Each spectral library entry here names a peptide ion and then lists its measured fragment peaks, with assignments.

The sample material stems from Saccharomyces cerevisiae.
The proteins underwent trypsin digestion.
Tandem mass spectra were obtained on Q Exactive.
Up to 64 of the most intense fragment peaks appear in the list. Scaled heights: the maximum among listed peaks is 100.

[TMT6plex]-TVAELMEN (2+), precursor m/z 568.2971
110.072	3	?
120.081	5	?
133.061	27	y1
136.076	5	?
156.077	3	?
158.093	2	?
169.134	2	?
173.150	3	?
175.119	5	?
176.160	2	?
181.061	3	?
187.072	3	?
188.160	2	?
193.634	2	?
194.155	3	?
199.072	3	?
209.057	3	?
217.138	2	?
226.083	3	?
227.067	21	?
228.508	2	?
230.171	24	cleaved tag
233.096	4	internal ME-CO
235.120	2	?
244.094	13	y2-H2O
253.131	2	?
261.091	4	internal ME
263.140	4	?
274.188	8	?
303.224	2	a1
330.235	2	?
331.219	11	b1
345.198	2	?
358.230	11	?
376.277	14	?
402.293	4	a2
416.236	2	?
430.288	15	b2
443.283	2	?
455.282	2	?
473.330	4	a3
487.274	4	?
489.361	2	?
501.325	21	b3
505.320	2	?
507.318	10	?
556.332	2	?
556.368	3	?
584.326	7	?
600.357	3	?
602.373	14	a4
620.401	3	?
630.368	100	b4
669.451	2	?
674.372	2	?
691.439	2	?
697.403	3	?
714.400	5	?
715.456	10	a5
743.452	37	b5
754.432	4	?
862.398	2	?
874.494	4	b6
883.475	3	?
How sure: firm, 99%

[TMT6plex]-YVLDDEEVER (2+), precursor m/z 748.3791
110.072	9	?
112.087	9	immonium R-NH3
116.071	8	?
136.076	4	immonium Y
143.118	6	?
154.062	3	?
158.093	10	y1-NH3
171.113	3	?
173.150	8	?
175.119	61	y1
175.157	3	?
176.160	5	?
186.153	7	?
188.160	7	?
201.124	3	internal LD-CO
228.511	6	?
229.119	8	internal LD
230.171	100	cleaved tag
245.078	6	internal DE
259.093	6	internal EE
259.148	4	?
269.125	7	?
287.135	9	y2-NH3
301.244	4	?
304.162	5	y2
331.219	4	?
344.147	4	internal LDD
365.240	22	a1
374.120	6	internal DEE
376.276	9	?
383.707	3	?
386.204	5	y3-NH3
393.235	43	b1
403.231	17	y3
463.244	4	?
464.308	9	a2
473.189	4	internal LDDE
489.147	5	internal DDEE
492.303	31	b2
527.773	4	?
532.274	14	y4
602.232	4	?
605.388	13	b3
629.346	5	?
630.350	6	?
643.306	5	y5-H2O
661.316	42	y5
720.415	29	b4
776.343	44	y6
835.442	40	b5
891.370	10	y7
936.491	7	a6
964.484	26	b6
1004.453	16	y8
1065.531	9	a7
1093.527	34	b7
1103.524	21	y9
1192.599	7	b8
1266.590	9	?
1320.606	3	?
1323.609	8	?
1337.625	12	?
1338.624	20	?
1340.634	32	?
How sure: firm, 99%

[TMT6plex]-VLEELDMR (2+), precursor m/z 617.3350
110.072	27	?
112.087	4	immonium R-NH3
115.087	3	?
116.071	4	?
120.081	23	?
133.061	3	?
136.076	13	?
158.093	7	y1-NH3
159.092	5	?
169.134	4	?
171.113	6	?
173.150	5	?
174.070	3	?
175.119	22	y1
175.157	3	?
176.160	6	?
183.113	3	?
183.150	4	?
186.153	6	?
188.160	7	?
197.129	4	?
199.108	11	?
201.088	4	?
201.124	3	?
215.140	3	?
228.514	4	?
229.167	4	?
230.171	100	cleaved tag
243.135	3	?
248.182	16	?
263.103	3	?
289.134	7	y2-NH3
298.177	4	?
301.245	9	a1
306.160	45	y2
313.245	3	?
315.260	3	?
329.240	10	b1
331.219	4	?
343.255	5	?
345.198	3	?
359.214	6	?
376.277	39	?
430.212	3	?
430.286	3	?
442.324	5	b2
470.294	4	?
472.297	3	?
473.332	4	?
489.362	7	?
491.303	5	?
571.367	8	b3
600.393	4	?
607.330	4	?
644.383	6	?
672.417	3	a4
674.357	3	?
691.420	5	?
700.409	10	b4
905.437	4	y7
928.521	15	b6
1009.571	5	?
1075.548	4	?
1076.561	5	?
How sure: firm, 99%

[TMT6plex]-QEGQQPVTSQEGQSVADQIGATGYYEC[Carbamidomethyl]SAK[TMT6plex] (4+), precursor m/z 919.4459
133.043	5	immonium C(cam)
136.076	25	immonium Y
145.619	5	?
169.134	20	internal PV-CO
174.161	20	?
186.088	8	internal GQ
197.130	7	internal PV
216.099	8	internal SQ
228.512	36	?
230.171	37	cleaved tag
240.099	7	?
244.094	8	internal DQ
261.587	5	?
277.119	5	?
285.056	5	?
293.114	6	internal YE
297.121	11	internal EGQ-H2O
298.177	8	internal PVT
301.245	6	?
315.131	5	internal EGQ
327.135	6	internal YY
358.230	6	b1
376.277	49	y1
400.710	11	?
447.314	11	y2
449.235	6	?
458.627	5	?
473.331	15	?
483.220	8	?
487.273	12	b2
534.346	31	y3
544.294	7	b3
545.270	8	?
624.301	5	?
644.360	11	a4
672.353	35	b4
689.380	10	?
694.378	32	y4
724.339	8	?
726.909	9	?
772.419	14	a5
800.412	100	b5
823.419	22	y5
968.539	6	a7
986.486	30	y6
996.533	30	b7
1019.542	6	?
1079.006	5	?
1081.316	6	?
1097.580	13	b8
1149.545	6	y7
1193.635	5	?
1206.575	17	y8
1264.663	6	?
1307.618	9	y9
1417.669	6	y11-H2O
1435.679	15	y11
1852.335	6	?
2019.132	7	?
2314.470	6	?
2433.650	5	?
2787.088	6	?
2955.392	9	?
3288.116	7	?
How sure: firm, 99%